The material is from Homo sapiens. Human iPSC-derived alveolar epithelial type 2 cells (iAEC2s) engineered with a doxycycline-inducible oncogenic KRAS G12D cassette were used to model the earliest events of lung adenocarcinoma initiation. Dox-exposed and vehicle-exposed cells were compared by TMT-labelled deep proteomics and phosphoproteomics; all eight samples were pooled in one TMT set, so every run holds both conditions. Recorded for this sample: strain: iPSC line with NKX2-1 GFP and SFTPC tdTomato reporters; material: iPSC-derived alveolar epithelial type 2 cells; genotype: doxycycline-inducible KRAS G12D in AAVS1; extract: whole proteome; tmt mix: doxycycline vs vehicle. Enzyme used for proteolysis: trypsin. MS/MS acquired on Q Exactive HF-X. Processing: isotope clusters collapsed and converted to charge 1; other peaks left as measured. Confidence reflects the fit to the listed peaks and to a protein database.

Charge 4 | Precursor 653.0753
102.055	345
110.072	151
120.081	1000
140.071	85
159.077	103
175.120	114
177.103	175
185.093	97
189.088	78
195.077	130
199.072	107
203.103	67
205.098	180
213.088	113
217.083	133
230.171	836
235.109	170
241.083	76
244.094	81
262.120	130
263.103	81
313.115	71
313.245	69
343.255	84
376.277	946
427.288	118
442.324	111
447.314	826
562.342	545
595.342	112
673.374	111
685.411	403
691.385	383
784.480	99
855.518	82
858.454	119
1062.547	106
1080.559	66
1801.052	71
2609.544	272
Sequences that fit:
- ETGSSK(+229.16)GFGFVDFNSEEDAK(+229.16) - 90%
Molecular formula: C109[13C]8H175N25[15N]2O40 | Monoisotopic mass: 2608.2699 Da | Share of listed intensity explained: 75% | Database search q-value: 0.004 | Measured neutral mass: 2608.272 Da | Order taken from the database: E1-G9, F10-E16
Ions assigned: 376.277 -> y1, 447.314 -> y2, 562.342 -> y3, 691.385 -> y4, 1080.559 -> b9, 673.374 -> y4-H2O, 213.088 -> b2-H2O, 858.454 -> b7-H2O, 1062.547 -> b9-H2O, 102.055 -> a1, 203.103 -> a2, 159.077 -> int. TG, 177.103 -> int. GF-CO, 189.088 -> int. SE-CO, 199.072 -> int. SE-H2O, 205.098 -> int. GF, 217.083 -> int. SE, 235.109 -> int. DF-CO, 262.120 -> int. FN, 263.103 -> int. DF, 120.081 -> imm. F, 230.171 -> intact tag